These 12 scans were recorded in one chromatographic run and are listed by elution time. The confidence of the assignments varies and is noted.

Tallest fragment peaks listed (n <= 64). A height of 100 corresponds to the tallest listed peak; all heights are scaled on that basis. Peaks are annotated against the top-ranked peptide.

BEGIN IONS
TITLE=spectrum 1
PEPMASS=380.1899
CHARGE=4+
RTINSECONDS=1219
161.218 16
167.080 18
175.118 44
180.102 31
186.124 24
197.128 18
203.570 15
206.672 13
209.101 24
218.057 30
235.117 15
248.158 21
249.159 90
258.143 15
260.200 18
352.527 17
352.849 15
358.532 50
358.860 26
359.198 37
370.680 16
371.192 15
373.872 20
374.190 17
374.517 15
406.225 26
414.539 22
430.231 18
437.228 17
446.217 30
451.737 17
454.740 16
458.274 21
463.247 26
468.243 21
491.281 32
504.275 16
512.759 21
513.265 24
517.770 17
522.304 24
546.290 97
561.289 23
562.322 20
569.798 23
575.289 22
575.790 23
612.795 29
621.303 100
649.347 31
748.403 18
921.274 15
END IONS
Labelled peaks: none made
Best hit: no reliable match

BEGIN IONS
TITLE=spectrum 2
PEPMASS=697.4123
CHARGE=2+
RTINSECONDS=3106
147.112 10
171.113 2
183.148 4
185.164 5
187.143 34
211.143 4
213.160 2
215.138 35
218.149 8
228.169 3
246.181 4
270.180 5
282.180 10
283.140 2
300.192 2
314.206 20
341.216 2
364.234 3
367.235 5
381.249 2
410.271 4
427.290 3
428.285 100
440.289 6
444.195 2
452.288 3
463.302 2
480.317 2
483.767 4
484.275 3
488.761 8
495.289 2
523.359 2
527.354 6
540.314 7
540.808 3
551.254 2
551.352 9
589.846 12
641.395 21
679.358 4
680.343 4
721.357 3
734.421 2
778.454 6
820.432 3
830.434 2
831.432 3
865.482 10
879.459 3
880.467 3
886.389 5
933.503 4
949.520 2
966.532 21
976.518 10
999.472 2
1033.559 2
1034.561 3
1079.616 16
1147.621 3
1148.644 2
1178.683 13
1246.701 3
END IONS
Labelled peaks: none made
Best hit: none found
A peptide near this m/z would explain some peaks: TIVITSHPGQIVK (2+, m/z 696.91): 147.112 = y1, 215.138 = b2, 246.181 = y2, 314.206 = b3, 427.290 = b4, 641.395 = y6, 778.454 = y7, 966.532 = y9, 1034.561 = b10, 1079.616 = y10, 1178.683 = y11

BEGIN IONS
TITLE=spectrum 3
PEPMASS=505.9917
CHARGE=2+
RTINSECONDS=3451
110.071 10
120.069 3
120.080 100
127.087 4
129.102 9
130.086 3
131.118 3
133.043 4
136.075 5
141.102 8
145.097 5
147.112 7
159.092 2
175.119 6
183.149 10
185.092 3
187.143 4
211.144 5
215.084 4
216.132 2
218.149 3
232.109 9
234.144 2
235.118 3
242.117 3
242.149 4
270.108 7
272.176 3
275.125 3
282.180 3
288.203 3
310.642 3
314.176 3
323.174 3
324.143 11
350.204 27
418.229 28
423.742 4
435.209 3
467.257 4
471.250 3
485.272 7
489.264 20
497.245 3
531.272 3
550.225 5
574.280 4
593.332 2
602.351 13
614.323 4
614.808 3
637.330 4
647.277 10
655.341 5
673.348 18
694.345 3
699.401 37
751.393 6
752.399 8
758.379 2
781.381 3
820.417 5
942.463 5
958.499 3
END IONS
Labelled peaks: none made
Best hit: no reliable match

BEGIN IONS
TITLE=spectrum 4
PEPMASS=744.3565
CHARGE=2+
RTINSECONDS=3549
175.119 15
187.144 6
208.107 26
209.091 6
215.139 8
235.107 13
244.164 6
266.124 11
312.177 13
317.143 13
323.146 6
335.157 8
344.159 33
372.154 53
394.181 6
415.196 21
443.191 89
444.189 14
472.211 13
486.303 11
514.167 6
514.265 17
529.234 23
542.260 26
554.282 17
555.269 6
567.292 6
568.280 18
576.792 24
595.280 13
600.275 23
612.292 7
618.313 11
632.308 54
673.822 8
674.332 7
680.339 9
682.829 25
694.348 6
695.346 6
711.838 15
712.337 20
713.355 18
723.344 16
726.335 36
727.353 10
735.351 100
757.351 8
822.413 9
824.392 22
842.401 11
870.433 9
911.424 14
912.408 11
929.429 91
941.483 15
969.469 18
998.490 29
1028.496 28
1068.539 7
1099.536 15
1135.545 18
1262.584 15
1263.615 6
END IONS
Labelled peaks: 175.119 = y1, 312.177 = y2, 555.269 = y5, 969.469 = y9, 1068.539 = y10, 576.792 = y11-NH3^2, 735.351 = precursor-H2O^2
Best hit: GFNTVTEAIGADHR
P(correct): 60%

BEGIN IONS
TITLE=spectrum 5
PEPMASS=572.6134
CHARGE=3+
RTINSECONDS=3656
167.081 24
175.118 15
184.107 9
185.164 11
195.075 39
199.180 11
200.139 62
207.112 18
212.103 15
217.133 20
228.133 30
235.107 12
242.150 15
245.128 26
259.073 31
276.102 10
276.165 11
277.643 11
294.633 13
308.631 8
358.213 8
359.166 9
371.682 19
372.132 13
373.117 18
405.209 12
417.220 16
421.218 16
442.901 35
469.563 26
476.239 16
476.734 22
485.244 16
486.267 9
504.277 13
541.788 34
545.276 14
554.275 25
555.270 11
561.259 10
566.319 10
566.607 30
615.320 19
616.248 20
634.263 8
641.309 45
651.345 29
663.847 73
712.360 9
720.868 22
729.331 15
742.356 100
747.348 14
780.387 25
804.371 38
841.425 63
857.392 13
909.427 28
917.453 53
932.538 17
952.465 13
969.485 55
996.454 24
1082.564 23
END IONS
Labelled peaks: 175.118 = y1, 417.220 = y3, 554.275 = y4, 277.643 = y4^2, 641.309 = y5, 742.356 = y6, 371.682 = y6^2, 841.425 = y7, 421.218 = y7^2, 969.485 = y8, 485.244 = y8^2, 1082.564 = y9, 541.788 = y9^2, 615.320 = y10^2, 663.847 = y11^2, 442.901 = y11^3, 720.868 = y12^2, 276.102 = b2, 634.263 = b5, 747.348 = b6, 952.465 = y8-NH3, 476.239 = y8-H2O^2, 476.734 = y8-NH3^2, 712.360 = y12-NH3^2, 212.103 = b2-CH4SO, 259.073 = b2-NH3, 372.132 = b3-H2O, 373.117 = b3-NH3, 616.248 = b5-H2O, 729.331 = b6-H2O, 857.392 = b7-H2O, 566.607 = precursor-H2O^3, 200.139 = int. QV-CO, 217.133 = int. PF-CO, 228.133 = int. QV, 242.150 = int. IQ, 245.128 = int. PF, 358.213 = int. PFI, 486.267 = int. PFIQ
Best hit: QM[+15.9949]NPFIQVTSHQNR
P(correct): 99%
PTMs: oxidation on M2; Precursor mass error: -1.5 ppm; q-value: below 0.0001; Source protein: Ubiquitin-like modifier-activating enzyme 1 (Uba1, G3IBG3)
Likely co-fragmented peptide: FSEEFVETR (2+, m/z 572.27): 235.107 = b2, 276.165 = y2, 405.209 = y3, 504.277 = y4, 651.345 = y5, 780.387 = y6, 909.427 = y7, 996.454 = y8

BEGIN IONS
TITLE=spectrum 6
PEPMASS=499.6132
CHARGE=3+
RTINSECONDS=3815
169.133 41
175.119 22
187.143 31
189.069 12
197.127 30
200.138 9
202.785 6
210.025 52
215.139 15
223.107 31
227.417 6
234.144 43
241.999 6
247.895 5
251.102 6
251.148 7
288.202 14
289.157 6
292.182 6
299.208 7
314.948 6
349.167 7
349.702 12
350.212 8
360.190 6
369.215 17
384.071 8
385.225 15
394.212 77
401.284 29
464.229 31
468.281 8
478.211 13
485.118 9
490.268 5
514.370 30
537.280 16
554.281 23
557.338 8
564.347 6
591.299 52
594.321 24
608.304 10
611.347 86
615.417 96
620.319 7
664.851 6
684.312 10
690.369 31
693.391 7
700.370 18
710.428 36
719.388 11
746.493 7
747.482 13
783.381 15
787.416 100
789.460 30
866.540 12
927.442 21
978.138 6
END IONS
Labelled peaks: 234.144 = y2, 349.167 = y3, 478.211 = y4, 591.299 = y5, 690.369 = y6, 787.416 = y7, 394.212 = y7^2, 611.347 = b6, 710.428 = b7, 594.321 = b6-NH3, 693.391 = b7-NH3, 789.460 = b8-H2O, 468.281 = int. PTGLV, 554.281 = int. PVLED
Best hit: KNPTGLVPVLEDSK
P(correct): 99%
PTMs: none; Precursor mass error: -4.6 ppm; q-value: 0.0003

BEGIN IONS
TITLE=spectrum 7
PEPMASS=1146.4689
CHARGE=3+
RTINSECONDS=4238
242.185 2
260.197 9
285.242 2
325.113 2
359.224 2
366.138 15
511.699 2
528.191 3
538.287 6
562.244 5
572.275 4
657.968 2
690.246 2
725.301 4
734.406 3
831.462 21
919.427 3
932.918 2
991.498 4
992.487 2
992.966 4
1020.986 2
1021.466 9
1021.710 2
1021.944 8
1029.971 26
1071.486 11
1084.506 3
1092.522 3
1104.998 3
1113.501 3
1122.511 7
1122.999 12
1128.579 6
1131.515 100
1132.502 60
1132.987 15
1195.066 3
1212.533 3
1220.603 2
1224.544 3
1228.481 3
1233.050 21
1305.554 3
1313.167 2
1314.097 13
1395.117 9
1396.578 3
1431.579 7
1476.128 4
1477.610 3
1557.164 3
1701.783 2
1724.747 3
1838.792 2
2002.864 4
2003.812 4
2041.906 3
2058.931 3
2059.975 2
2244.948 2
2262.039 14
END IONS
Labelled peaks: none made
Best hit: not identified

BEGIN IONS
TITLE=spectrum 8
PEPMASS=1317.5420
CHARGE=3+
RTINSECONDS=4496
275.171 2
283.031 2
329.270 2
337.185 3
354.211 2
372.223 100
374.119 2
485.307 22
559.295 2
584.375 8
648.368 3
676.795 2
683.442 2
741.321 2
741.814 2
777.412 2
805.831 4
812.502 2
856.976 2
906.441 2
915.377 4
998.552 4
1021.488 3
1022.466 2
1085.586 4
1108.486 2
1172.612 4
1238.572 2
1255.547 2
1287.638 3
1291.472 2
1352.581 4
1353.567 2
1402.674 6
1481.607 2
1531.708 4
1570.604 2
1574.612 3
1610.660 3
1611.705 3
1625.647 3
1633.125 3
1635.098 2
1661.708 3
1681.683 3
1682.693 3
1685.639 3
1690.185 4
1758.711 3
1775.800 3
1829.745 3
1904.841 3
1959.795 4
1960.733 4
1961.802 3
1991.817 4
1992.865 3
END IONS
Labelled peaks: 275.171 = y2, 372.223 = y3, 485.307 = y4, 584.375 = y5, 683.442 = y6, 998.552 = y9, 1085.586 = y10, 1172.612 = y11, 1287.638 = y12, 1402.674 = y13, 1531.708 = y14, 1775.800 = y16, 1904.841 = y17, 1959.795 = b17, 354.211 = y3-H2O, 1681.683 = b15-H2O, 1682.693 = b15-NH3, 1829.745 = b33-H2O^2, 374.119 = int. EED, 648.368 = int. PPPKEV
Best hit: M[+15.9949]APPPKEVEEDSEDEEMSEDEEDDSSGEEVVIPQK
P(correct): 60%
Close rivals: MAPPPKEVEEDSEDEEM[+15.9949]SEDEEDDSSGEEVVIPQK [30%]
Source protein: Nucleolin (Ncl, A0A8C2QPD9)

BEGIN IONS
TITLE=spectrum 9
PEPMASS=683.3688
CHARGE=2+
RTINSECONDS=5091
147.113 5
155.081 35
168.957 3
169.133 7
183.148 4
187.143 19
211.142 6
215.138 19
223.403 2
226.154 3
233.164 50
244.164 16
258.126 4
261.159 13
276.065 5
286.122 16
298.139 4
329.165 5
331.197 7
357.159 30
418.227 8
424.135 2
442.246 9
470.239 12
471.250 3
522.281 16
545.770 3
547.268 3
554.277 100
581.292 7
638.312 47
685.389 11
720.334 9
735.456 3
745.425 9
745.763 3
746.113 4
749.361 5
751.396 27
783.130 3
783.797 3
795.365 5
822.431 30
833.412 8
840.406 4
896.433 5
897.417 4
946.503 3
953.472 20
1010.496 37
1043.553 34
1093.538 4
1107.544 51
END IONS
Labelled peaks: 147.113 = y1, 244.164 = y2, 331.197 = y3, 418.227 = y4, 261.159 = b2, 226.154 = y2-H2O, 233.164 = a2
Best hit: FLQFFKHSSPK
P(correct): 55%

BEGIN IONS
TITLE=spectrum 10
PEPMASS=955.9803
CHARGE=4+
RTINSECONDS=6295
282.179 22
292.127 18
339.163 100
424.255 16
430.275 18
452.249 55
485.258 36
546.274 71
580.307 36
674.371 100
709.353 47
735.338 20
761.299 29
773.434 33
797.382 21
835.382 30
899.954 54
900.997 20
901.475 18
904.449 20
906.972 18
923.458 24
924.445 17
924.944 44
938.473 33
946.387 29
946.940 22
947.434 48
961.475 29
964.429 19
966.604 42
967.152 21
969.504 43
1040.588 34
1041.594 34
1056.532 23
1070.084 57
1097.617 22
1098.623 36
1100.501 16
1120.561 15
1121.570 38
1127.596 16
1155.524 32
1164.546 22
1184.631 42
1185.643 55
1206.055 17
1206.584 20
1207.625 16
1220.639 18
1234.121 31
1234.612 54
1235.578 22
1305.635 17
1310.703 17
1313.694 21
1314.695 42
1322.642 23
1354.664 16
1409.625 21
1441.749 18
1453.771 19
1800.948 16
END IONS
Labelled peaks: 430.275 = y4, 969.504 = y9, 485.258 = y9^2, 1056.532 = y10, 1453.771 = y14, 1800.948 = y17, 900.997 = y17^2, 1070.084 = y20^2, 1127.596 = y21^2, 967.152 = y28^3, 1234.121 = b23^2, 282.179 = b3-H2O, 904.449 = b8-H2O
Best hit: VTVYQMSLPSDSTGTDPIQPHIVGIQSPDQQAALAR
P(correct): 90%
PTMs: none; Precursor mass error: -4.7 ppm; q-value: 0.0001; Source protein: Evolutionarily conserved signaling intermediate in Toll pathway, mitochondrial (Ecsit, A0A9J7GY04)

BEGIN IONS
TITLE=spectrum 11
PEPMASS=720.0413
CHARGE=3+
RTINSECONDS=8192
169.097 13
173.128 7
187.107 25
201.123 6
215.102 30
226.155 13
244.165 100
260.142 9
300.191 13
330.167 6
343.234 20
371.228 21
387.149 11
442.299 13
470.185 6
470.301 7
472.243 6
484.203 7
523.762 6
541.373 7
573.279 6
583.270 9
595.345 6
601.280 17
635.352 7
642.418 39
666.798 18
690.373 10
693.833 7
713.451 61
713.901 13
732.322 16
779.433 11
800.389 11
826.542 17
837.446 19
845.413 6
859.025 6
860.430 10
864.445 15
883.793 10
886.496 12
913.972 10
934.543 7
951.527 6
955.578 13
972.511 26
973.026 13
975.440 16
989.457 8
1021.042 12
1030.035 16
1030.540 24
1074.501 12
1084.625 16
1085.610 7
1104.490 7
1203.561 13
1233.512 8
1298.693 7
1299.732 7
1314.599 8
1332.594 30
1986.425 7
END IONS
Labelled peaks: 244.165 = y2, 343.234 = y3, 442.299 = y4, 541.373 = y5, 642.418 = y6, 713.451 = y7, 826.542 = y8, 955.578 = y9, 1084.625 = y10, 713.901 = y13^2, 779.433 = y14^2, 886.496 = y16^2, 972.511 = y18^2, 1030.035 = y19^2, 215.102 = b2, 387.149 = b4, 601.280 = b6, 732.322 = b7, 860.430 = b8, 975.440 = b9, 1074.501 = b10, 1203.561 = b11, 1332.594 = b12, 666.798 = b12^2, 226.155 = y2-H2O, 1021.042 = y19-H2O^2, 470.185 = b5-H2O, 583.270 = b6-H2O, 1314.599 = b12-H2O, 800.389 = b15-H2O^2, 187.107 = a2, 173.128 = int. TV-CO, 201.123 = int. TV, 260.142 = int. MK, 300.191 = int. TVV, 330.167 = int. DTI, 371.228 = int. ATVV, 1030.540 = y19^2 13C
Best hit: VDGDTIMKDVEEIATVVVPK
P(correct): 90%
PTMs: none; Precursor mass error: -10.1 ppm; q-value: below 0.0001; Source protein: Protein LLP homolog (Llph, G3GY09)

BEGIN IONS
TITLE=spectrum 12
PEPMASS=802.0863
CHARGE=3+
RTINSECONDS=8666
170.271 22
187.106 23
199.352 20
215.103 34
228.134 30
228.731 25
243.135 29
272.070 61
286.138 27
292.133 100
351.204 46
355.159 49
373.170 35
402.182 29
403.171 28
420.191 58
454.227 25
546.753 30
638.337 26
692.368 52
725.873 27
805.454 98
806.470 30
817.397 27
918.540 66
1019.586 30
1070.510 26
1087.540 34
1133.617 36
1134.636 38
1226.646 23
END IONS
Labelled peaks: 351.204 = y3, 692.368 = y6, 805.454 = y7, 918.540 = y8, 1019.586 = y9, 1133.617 = y10, 215.103 = b2, 286.138 = b3, 373.170 = b4, 355.159 = b4-H2O, 454.227 = b5-H2O, 187.106 = a2, 228.134 = int. IN
Best hit: VDASVALVC[+57.0215]DIQNTIINNLFGK
P(correct): 90%
PTMs: carbamidomethylation on C9; Precursor mass error: -4.0 ppm; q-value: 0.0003

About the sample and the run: Taxonomy: Cricetulus griseus. Sample conditions: strain: CHO-K1 (monoclonal antibody producing); material: cells; medium: SFM-II; treatment: temperature shift to 31 °C. Peptides were produced with trypsin as the protease. Acquisition details: instrument Orbitrap Eclipse, fragmentation HCD.